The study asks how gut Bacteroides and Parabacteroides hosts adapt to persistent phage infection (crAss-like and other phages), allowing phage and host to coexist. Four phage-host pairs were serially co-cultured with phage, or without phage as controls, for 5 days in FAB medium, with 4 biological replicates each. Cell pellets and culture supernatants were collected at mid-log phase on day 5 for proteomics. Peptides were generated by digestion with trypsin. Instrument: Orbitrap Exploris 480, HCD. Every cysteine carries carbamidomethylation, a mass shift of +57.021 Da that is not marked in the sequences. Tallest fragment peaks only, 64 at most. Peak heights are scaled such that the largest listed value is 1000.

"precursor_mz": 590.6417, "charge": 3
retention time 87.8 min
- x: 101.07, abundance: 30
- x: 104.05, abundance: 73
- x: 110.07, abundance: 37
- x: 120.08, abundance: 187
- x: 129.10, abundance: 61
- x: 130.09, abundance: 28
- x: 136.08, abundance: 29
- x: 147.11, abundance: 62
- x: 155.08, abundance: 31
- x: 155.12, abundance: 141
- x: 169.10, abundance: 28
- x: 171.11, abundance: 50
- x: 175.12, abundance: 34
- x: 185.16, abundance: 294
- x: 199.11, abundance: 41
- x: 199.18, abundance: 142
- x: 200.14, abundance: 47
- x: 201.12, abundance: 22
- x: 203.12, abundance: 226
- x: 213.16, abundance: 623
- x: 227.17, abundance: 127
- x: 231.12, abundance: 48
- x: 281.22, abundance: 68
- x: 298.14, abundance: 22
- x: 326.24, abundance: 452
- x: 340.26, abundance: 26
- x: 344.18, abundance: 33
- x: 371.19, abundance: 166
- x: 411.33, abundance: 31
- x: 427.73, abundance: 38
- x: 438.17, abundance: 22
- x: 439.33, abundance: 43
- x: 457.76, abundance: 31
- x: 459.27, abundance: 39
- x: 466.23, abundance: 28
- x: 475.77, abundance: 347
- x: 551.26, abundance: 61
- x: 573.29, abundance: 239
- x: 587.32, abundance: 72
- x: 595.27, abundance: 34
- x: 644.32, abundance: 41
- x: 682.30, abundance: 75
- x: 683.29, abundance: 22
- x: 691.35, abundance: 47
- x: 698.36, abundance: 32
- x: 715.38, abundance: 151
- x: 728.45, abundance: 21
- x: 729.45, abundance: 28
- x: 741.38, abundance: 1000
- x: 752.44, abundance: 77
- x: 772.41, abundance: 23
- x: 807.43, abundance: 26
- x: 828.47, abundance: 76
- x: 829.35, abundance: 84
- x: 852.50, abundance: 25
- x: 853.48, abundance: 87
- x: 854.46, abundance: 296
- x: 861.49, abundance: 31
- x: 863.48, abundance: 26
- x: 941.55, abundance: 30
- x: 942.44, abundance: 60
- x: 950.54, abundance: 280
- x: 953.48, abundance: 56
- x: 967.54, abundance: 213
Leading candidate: HDANIMFLIQQANVR
Match confidence: 90%
Modified residues: none; Molecular formula: C77H124N24O22S; Precursor error: -0.6 ppm; Cleavages seen: 9 of 14; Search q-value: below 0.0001; Stretches of unproven order: H1-N4, A12-V14
Peak assignments:
- x: 101.07, abundance: 30, ion: imm Q
- x: 104.05, abundance: 73, ion: imm M
- x: 110.07, abundance: 37, ion: imm H
- x: 120.08, abundance: 187, ion: imm F
- x: 129.10, abundance: 61, ion: unknown
- x: 130.09, abundance: 28, ion: unknown
- x: 136.08, abundance: 29, ion: unknown
- x: 147.11, abundance: 62, ion: unknown
- x: 155.08, abundance: 31, ion: unknown
- x: 155.12, abundance: 141, ion: unknown
- x: 169.10, abundance: 28, ion: unknown
- x: 171.11, abundance: 50, ion: unknown
- x: 175.12, abundance: 34, ion: y1
- x: 185.16, abundance: 294, ion: unknown
- x: 199.11, abundance: 41, ion: unknown
- x: 199.18, abundance: 142, ion: unknown
- x: 200.14, abundance: 47, ion: unknown
- x: 201.12, abundance: 22, ion: unknown
- x: 203.12, abundance: 226, ion: unknown
- x: 213.16, abundance: 623, ion: unknown
- x: 227.17, abundance: 127, ion: unknown
- x: 231.12, abundance: 48, ion: unknown
- x: 281.22, abundance: 68, ion: unknown
- x: 298.14, abundance: 22, ion: unknown
- x: 326.24, abundance: 452, ion: unknown
- x: 340.26, abundance: 26, ion: unknown
- x: 344.18, abundance: 33, ion: unknown
- x: 371.19, abundance: 166, ion: unknown
- x: 411.33, abundance: 31, ion: unknown
- x: 427.73, abundance: 38, ion: unknown
- x: 438.17, abundance: 22, ion: b4
- x: 439.33, abundance: 43, ion: unknown
- x: 457.76, abundance: 31, ion: unknown
- x: 459.27, abundance: 39, ion: y4
- x: 466.23, abundance: 28, ion: unknown
- x: 475.77, abundance: 347, ion: unknown
- x: 551.26, abundance: 61, ion: b5
- x: 573.29, abundance: 239, ion: unknown
- x: 587.32, abundance: 72, ion: y5
- x: 595.27, abundance: 34, ion: unknown
- x: 644.32, abundance: 41, ion: unknown
- x: 682.30, abundance: 75, ion: b6
- x: 683.29, abundance: 22, ion: unknown
- x: 691.35, abundance: 47, ion: unknown
- x: 698.36, abundance: 32, ion: y6-NH3
- x: 715.38, abundance: 151, ion: y6
- x: 728.45, abundance: 21, ion: unknown
- x: 729.45, abundance: 28, ion: unknown
- x: 741.38, abundance: 1000, ion: unknown
- x: 752.44, abundance: 77, ion: unknown
- x: 772.41, abundance: 23, ion: unknown
- x: 807.43, abundance: 26, ion: unknown
- x: 828.47, abundance: 76, ion: y7
- x: 829.35, abundance: 84, ion: unknown
- x: 852.50, abundance: 25, ion: unknown
- x: 853.48, abundance: 87, ion: unknown
- x: 854.46, abundance: 296, ion: unknown
- x: 861.49, abundance: 31, ion: unknown
- x: 863.48, abundance: 26, ion: unknown
- x: 941.55, abundance: 30, ion: y8
- x: 942.44, abundance: 60, ion: b8
- x: 950.54, abundance: 280, ion: unknown
- x: 953.48, abundance: 56, ion: unknown
- x: 967.54, abundance: 213, ion: unknown
Further peaks fit a co-eluting peptide: VLILPAPAEEK, charge 2, m/z 590.35; its peaks: y1 147.11, b2 213.16, b3 326.24, b4 439.33, y5 573.29, y6 644.32, y7 741.38, y8 854.46, y9 967.54